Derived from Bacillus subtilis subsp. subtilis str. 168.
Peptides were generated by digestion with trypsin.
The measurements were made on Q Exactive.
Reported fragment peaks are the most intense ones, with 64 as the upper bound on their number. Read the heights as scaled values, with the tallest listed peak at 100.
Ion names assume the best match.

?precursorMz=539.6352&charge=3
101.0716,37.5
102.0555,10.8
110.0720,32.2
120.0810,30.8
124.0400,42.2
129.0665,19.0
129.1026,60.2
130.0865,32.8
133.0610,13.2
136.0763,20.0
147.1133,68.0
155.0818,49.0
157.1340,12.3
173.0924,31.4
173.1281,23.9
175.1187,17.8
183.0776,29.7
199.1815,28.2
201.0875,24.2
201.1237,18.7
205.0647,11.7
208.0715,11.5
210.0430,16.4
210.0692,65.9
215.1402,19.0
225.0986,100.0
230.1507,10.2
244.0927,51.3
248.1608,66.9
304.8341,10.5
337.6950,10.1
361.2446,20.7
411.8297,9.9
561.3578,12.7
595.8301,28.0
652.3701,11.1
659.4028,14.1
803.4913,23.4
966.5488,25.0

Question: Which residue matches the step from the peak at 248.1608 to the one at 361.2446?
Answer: Between the peaks lies a gap of 113.0838, matching leucine or isoleucine (L/I), for which the residue mass is 113.0841.

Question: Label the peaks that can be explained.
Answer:
  147.1133 y(1) +K
  248.1608 y(2) +T
  361.2446 y(3) +L
  561.3578 y(5) +TV
  803.4913 y(7) +EI
  966.5488 y(8) +Y
  595.8301 y(10)²⁺ +SH
  652.3701 y(11)²⁺ +I
  201.0875 b(2) +EA
  129.1026 y(1)-H2O
  130.0865 y(1)-NH3
  230.1507 y(2)-H2O
  183.0776 b(2)-H2O
  102.0555 a(1)
  173.0924 a(2)
  110.0720 immonium H
  136.0763 immonium Y

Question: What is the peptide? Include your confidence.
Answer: EALISHYEITVLTK
Confidence: 99%